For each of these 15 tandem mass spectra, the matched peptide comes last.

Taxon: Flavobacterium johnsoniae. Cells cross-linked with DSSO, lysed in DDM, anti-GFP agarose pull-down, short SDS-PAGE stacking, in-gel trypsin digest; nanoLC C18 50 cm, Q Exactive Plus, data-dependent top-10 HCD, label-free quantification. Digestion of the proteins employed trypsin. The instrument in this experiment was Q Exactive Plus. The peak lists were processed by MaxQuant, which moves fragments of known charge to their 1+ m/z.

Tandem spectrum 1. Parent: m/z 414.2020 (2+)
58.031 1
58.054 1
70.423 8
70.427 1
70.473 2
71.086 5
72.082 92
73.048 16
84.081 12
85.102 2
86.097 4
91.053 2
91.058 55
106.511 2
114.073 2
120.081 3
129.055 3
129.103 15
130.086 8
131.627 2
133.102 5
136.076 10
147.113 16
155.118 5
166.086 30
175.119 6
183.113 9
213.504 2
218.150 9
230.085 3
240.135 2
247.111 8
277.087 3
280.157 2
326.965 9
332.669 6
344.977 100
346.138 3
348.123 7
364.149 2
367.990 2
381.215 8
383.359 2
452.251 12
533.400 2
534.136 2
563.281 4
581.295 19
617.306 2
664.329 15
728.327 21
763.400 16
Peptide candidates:
1. VM(+15.99)EAYAK (high, 99%)
Bonds covered: 6 of 6
Assignments: 72.08 is imm(V); 84.08 is imm(K-NH3); 129.10 is y_1-H2O; 130.09 is y_1-NH3; 136.08 is imm(Y); 147.11 is y_1; 183.11 is b_2-CH4SO; 218.15 is y_2; 247.11 is b_2; 346.14 is internal EAY-H2O; 348.12 is internal M(+15.99)EA; 364.15 is internal EAY; 381.22 is y_3; 452.25 is y_4; 563.28 is y_5-H2O; 581.30 is y_5; 664.33 is y_6-CH4SO; 728.33 is y_6

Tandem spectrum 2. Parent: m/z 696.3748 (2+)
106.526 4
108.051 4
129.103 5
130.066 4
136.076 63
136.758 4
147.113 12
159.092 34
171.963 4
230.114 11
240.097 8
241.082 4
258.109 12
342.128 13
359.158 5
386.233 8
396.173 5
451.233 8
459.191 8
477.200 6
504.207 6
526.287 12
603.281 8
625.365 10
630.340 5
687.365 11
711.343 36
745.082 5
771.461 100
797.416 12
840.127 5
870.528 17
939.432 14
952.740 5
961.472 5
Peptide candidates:
1. QETYVPVTDLVK (fairly high, 90%)
Bonds covered: 5 of 11
Assignments: 129.10 is y_1-H2O; 136.08 is imm(Y); 147.11 is y_1; 230.11 is a_2; 240.10 is b_2-H2O; 241.08 is b_2-NH3; 258.11 is b_2; 342.13 is b_3-NH3; 359.16 is b_3; 386.23 is y_7++; 504.21 is b_4-H2O; 526.29 is internal PVTDL; 603.28 is b_5-H2O; 687.37 is precursor-H2O++; 771.46 is y_7; 870.53 is y_8

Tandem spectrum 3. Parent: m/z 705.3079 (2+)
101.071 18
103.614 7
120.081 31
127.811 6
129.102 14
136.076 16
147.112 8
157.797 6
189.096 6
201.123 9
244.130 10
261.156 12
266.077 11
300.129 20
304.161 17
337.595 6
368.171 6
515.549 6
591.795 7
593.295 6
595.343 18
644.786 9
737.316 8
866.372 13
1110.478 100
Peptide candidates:
1. NGQPFEGNFDER (fairly high, 90%)
Bonds covered: 4 of 11
Assignments: 101.07 is imm(Q); 120.08 is imm(F); 300.13 is b_3; 304.16 is y_2; 737.32 is y_6; 866.37 is y_7; 1110.48 is y_9

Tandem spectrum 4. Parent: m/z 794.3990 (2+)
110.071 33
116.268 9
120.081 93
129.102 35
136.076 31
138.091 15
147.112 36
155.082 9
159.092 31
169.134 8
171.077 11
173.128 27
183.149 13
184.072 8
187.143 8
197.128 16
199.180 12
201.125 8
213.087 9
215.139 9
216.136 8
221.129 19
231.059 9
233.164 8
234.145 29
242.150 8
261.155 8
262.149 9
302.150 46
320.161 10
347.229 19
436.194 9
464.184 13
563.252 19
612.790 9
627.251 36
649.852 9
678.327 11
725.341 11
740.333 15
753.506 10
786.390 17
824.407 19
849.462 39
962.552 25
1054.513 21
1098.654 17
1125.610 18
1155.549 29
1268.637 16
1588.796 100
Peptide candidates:
1. ATFLTETVFNTTDK (fairly high, 90%)
Bonds covered: 6 of 13
Assignments: 120.08 is imm(F); 129.10 is y_1-H2O; 147.11 is y_1; 155.08 is b_2-H2O; 302.15 is b_3-H2O; 320.16 is b_3; 725.34 is y_6; 824.41 is y_7; 1054.51 is y_9; 1155.55 is y_10; 1268.64 is y_11

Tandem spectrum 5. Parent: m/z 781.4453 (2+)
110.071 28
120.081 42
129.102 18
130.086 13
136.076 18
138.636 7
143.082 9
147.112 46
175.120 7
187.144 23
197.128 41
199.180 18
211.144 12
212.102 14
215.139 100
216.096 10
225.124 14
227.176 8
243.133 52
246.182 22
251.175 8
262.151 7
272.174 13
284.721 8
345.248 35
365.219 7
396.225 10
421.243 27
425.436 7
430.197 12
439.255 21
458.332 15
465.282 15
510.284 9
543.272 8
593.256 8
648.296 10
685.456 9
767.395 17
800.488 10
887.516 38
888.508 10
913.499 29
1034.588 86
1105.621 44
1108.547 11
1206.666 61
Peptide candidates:
1. EILTAFSDQVIVVK (high, 99%)
Bonds covered: 11 of 13
Assignments: 120.08 is imm(F); 129.10 is y_1-H2O; 130.09 is y_1-NH3; 147.11 is y_1; 199.18 is internal IL-CO; 215.14 is a_2; 225.12 is b_2-H2O; 227.18 is internal IL; 243.13 is b_2; 246.18 is y_2; 345.25 is y_3; 439.26 is b_4-H2O; 458.33 is y_4; 685.46 is y_6; 800.49 is y_7; 887.52 is y_8; 1034.59 is y_9; 1105.62 is y_10; 1206.67 is y_11

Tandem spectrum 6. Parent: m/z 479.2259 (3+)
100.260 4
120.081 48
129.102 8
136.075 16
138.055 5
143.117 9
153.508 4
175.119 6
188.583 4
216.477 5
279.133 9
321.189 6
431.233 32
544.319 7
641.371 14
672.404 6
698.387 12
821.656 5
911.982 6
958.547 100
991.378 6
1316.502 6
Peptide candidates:
1. AM(+15.99)DEQFGPLGAQR (fairly high, 90%)
Bonds covered: 5 of 12
Assignments: 120.08 is imm(F); 175.12 is y_1; 321.19 is y_6++; 431.23 is y_4; 544.32 is y_5; 641.37 is y_6; 698.39 is y_7

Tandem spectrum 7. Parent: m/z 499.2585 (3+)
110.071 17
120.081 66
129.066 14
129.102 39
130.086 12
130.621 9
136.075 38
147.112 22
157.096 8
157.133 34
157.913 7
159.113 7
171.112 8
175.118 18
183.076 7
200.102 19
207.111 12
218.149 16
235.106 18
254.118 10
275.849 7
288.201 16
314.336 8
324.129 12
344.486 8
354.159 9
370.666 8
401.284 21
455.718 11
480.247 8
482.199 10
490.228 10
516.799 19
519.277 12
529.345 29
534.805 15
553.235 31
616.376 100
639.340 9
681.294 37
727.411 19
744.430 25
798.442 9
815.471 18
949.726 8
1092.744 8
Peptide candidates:
1. ADHASAQAQSQLIR (high, 99%)
Bonds covered: 10 of 13
Assignments: 110.07 is imm(H); 175.12 is y_1; 200.10 is internal AQ; 288.20 is y_2; 324.13 is b_3; 401.28 is y_3; 482.20 is b_5; 529.35 is y_4; 553.24 is b_6; 616.38 is y_5; 681.29 is b_7; 727.41 is y_6-NH3; 744.43 is y_6; 798.44 is y_7-NH3; 815.47 is y_7

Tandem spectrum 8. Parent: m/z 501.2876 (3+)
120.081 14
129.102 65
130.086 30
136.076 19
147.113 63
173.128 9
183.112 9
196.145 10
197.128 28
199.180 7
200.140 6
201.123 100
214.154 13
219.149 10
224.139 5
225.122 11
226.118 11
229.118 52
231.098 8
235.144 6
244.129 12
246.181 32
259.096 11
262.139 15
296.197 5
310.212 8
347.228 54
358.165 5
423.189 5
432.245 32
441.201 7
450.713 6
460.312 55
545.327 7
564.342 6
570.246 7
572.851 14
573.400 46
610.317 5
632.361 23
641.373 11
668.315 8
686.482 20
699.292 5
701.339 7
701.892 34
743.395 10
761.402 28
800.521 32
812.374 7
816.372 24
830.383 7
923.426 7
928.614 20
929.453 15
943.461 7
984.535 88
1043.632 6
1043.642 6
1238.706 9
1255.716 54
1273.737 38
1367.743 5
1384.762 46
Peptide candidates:
1. VEETDKNIIITVK (high, 99%)
Bonds covered: 12 of 12
Assignments: 129.10 is y_1-H2O; 130.09 is y_1-NH3; 147.11 is y_1; 201.12 is a_2; 229.12 is b_2; 231.10 is internal ET; 244.13 is internal DK; 246.18 is y_2; 347.23 is y_3; 441.20 is b_4-H2O; 460.31 is y_4; 564.34 is y_10-NH3++; 572.85 is y_10++; 573.40 is y_5; 686.48 is y_6; 701.89 is y_12++; 800.52 is y_7; 816.37 is b_7; 928.61 is y_8; 929.45 is b_8; 1043.64 is y_9; 1255.72 is y_11-H2O; 1273.74 is y_11; 1384.76 is y_12-H2O

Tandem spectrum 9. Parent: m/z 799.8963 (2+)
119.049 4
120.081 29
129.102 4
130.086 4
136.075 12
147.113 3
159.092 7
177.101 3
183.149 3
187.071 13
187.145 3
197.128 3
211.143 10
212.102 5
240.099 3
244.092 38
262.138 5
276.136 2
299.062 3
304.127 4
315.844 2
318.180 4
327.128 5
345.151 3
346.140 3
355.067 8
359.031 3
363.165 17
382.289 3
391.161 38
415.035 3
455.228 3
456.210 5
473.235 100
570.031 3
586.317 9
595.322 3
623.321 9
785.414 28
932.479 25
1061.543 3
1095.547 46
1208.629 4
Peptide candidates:
1. DAGFIYFGAALPNDK (high, 99%)
Bonds covered: 10 of 14
Assignments: 120.08 is imm(F); 129.10 is y_1-H2O; 130.09 is y_1-NH3; 136.08 is imm(Y); 147.11 is y_1; 183.15 is internal LP-CO; 187.07 is b_2; 211.14 is internal LP; 212.10 is internal PN; 244.09 is b_3; 262.14 is y_2; 276.14 is internal AGF; 318.18 is internal GFI; 327.13 is internal PND; 363.17 is a_4; 391.16 is b_4; 455.23 is y_4-H2O; 456.21 is y_4-NH3; 473.24 is y_4; 586.32 is y_5; 785.41 is y_8; 932.48 is y_9; 1095.55 is y_10; 1208.63 is y_11

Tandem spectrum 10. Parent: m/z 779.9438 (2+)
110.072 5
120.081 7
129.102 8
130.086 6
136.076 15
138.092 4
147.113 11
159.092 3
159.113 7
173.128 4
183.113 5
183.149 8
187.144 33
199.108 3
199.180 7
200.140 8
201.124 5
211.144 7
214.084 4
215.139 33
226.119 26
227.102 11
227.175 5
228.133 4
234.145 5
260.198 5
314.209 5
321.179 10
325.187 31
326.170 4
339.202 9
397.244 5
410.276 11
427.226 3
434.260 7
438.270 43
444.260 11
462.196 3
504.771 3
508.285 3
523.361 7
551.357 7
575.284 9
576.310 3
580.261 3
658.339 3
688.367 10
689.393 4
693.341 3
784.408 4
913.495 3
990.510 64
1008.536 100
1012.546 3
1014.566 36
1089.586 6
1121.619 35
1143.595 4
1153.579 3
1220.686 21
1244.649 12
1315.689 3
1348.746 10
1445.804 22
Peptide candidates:
1. LPQVLPNSYIISSK (high, 99%)
Bonds covered: 10 of 13
Assignments: 129.10 is y_1-H2O; 130.09 is y_1-NH3; 136.08 is imm(Y); 147.11 is y_1; 173.13 is internal IS-CO; 183.11 is internal IS-H2O; 183.15 is a_2; 199.18 is internal II-CO; 200.14 is internal QV-CO; 201.12 is internal IS; 211.14 is b_2; 226.12 is internal PQ; 227.18 is internal II; 228.13 is internal QV; 234.15 is y_2; 314.21 is internal IIS; 321.18 is y_3; 325.19 is internal PQV; 339.20 is b_3; 410.28 is a_4; 434.26 is y_4; 438.27 is b_4; 462.20 is internal PNSY; 504.77 is y_9++; 523.36 is a_5; 551.36 is b_5; 575.28 is internal PNSYI; 688.37 is internal PNSYII; 1008.54 is y_9; 1012.55 is b_9; 1121.62 is y_10; 1220.69 is y_11; 1348.75 is y_12; 1445.80 is y_13

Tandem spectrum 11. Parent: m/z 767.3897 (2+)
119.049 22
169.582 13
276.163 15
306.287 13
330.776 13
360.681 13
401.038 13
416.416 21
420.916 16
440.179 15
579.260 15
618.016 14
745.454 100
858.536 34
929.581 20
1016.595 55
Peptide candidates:
1. DANGC(+57.02)SAIGSVLITR (fairly high, 90%)
Bonds covered: 5 of 14
Assignments: 276.16 is y_2; 745.45 is y_7; 858.54 is y_8; 929.58 is y_9; 1016.60 is y_10

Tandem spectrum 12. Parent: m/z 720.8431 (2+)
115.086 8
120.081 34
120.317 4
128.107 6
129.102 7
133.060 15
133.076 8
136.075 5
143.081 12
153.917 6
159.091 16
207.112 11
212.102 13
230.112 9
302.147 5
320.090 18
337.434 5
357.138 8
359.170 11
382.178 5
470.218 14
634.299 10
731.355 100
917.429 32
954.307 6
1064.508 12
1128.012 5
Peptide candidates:
1. AASFFWPGSDIDK (high, 99%)
Bonds covered: 6 of 12
Assignments: 115.09 is a_2; 120.08 is imm(F); 129.10 is y_1-H2O; 143.08 is b_2; 159.09 is imm(W); 212.10 is b_3-H2O; 230.11 is b_3; 357.14 is internal PGSD; 359.17 is b_4-H2O; 382.18 is internal SFF; 634.30 is y_6; 731.36 is y_7; 917.43 is y_8; 1064.51 is y_9

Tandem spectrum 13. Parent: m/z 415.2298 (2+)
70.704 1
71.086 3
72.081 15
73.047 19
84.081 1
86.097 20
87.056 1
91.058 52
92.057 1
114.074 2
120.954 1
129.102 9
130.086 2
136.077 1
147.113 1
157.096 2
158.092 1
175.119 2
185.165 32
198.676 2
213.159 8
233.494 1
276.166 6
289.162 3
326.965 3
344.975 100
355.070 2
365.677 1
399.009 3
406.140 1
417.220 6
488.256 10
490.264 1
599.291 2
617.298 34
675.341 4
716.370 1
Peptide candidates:
1. LVEAGAGGR (high, 99%)
Bonds covered: 6 of 8
Assignments: 72.08 is imm(V); 86.10 is imm(L/I); 158.09 is y_1-NH3; 175.12 is y_1; 185.17 is a_2; 213.16 is b_2; 289.16 is y_3; 417.22 is y_5; 488.26 is y_6; 599.29 is y_7-H2O; 617.30 is y_7; 716.37 is y_8

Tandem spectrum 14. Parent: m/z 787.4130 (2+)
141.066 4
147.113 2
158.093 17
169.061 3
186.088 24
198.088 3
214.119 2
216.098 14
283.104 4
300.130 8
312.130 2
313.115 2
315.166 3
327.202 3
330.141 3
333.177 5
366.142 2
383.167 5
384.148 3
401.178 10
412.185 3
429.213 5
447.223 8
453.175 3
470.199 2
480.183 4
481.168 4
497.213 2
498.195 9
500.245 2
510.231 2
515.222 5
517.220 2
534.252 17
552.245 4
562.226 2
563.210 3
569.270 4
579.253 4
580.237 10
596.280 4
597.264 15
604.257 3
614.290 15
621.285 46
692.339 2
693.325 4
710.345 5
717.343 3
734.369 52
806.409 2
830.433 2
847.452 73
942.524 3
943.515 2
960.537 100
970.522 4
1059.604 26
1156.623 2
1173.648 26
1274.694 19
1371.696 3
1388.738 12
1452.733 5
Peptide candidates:
1. NANTNVIILSSNGEK (high, 99%)
Bonds covered: 12 of 14
Assignments: 147.11 is y_1; 158.09 is a_2; 169.06 is b_2-NH3; 186.09 is b_2; 198.09 is internal NT-H2O; 214.12 is internal NV; 216.10 is internal NT; 283.10 is b_3-NH3; 300.13 is b_3; 312.13 is internal NTN-H2O; 315.17 is y_3-H2O; 327.20 is internal NVI; 330.14 is internal NTN; 333.18 is y_3; 383.17 is b_4-H2O; 384.15 is b_4-NH3; 401.18 is b_4; 429.21 is y_4-H2O; 447.22 is y_4; 497.21 is b_5-H2O; 498.20 is b_5-NH3; 515.22 is b_5; 517.22 is y_5-NH3; 534.25 is y_5; 596.28 is b_6-H2O; 597.26 is b_6-NH3; 604.26 is y_6-NH3; 614.29 is b_6; 621.29 is y_6; 710.35 is b_7-NH3; 717.34 is y_7-NH3; 734.37 is y_7; 830.43 is y_8-NH3; 847.45 is y_8; 942.52 is y_9-H2O; 943.52 is y_9-NH3; 960.54 is y_9; 1059.60 is y_10; 1156.62 is y_11-NH3; 1173.65 is y_11; 1274.69 is y_12; 1388.74 is y_13

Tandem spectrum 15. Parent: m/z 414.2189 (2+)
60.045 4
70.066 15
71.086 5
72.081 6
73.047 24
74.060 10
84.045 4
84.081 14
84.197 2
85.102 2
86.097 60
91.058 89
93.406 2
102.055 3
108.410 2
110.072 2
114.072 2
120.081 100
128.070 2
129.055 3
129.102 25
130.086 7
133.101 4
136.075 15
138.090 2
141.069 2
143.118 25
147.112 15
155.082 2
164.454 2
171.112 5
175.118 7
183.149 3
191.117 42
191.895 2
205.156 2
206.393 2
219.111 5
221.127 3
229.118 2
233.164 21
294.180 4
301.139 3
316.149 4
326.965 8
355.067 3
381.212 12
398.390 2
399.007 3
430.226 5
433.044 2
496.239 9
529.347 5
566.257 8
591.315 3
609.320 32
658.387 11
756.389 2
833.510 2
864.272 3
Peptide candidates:
1. AFIDSFK (high, 99%)
Bonds covered: 6 of 6
Assignments: 60.05 is imm(S); 84.08 is imm(K-NH3); 86.10 is imm(L/I); 120.08 is imm(F); 129.10 is y_1-H2O; 130.09 is y_1-NH3; 147.11 is y_1; 191.12 is a_2; 219.11 is b_2; 229.12 is internal ID; 294.18 is y_2; 316.15 is internal IDS; 381.21 is y_3; 496.24 is y_4; 591.32 is y_5-H2O; 609.32 is y_5; 756.39 is y_6